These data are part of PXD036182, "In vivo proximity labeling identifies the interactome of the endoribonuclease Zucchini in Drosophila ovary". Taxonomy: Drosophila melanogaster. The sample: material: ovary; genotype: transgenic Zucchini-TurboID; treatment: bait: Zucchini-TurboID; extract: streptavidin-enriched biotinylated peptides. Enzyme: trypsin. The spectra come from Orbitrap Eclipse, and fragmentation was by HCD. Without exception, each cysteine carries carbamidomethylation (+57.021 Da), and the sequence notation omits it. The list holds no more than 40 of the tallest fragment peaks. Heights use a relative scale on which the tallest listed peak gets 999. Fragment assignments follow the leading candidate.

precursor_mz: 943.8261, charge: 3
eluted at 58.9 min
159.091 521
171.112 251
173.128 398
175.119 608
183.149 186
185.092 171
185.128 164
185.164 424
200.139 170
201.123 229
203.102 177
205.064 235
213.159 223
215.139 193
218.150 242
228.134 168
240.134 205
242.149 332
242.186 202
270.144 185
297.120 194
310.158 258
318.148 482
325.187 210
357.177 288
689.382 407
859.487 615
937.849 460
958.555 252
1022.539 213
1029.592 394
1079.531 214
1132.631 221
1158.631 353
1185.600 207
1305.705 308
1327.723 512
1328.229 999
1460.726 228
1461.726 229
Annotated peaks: y2-H2O (200.14), y2-NH3 (201.12), b2 (205.06), y2 (218.15), int(AVG) (228.13), b3 (318.15), int(EAVG) (357.18), y7 (689.38), y9 (859.49), y10 (958.56), y11 (1029.59), y12 (1158.63), y13 (1305.71)
Best hit: M[Oxidation]GISTLQSYKSAQIFEAVGLGSDLVAK
Match confidence: 0.90
Modifications: oxidation on M1
Chemical formula: C125H205N31O41S
Precursor mass error: -2.3 ppm
Share of listed intensity explained: 34%
Bonds covered: 9 of 26
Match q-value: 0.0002
Protein: Glutamate synthase [NADH] (Glts, M9NFH8)
Organism: Drosophila melanogaster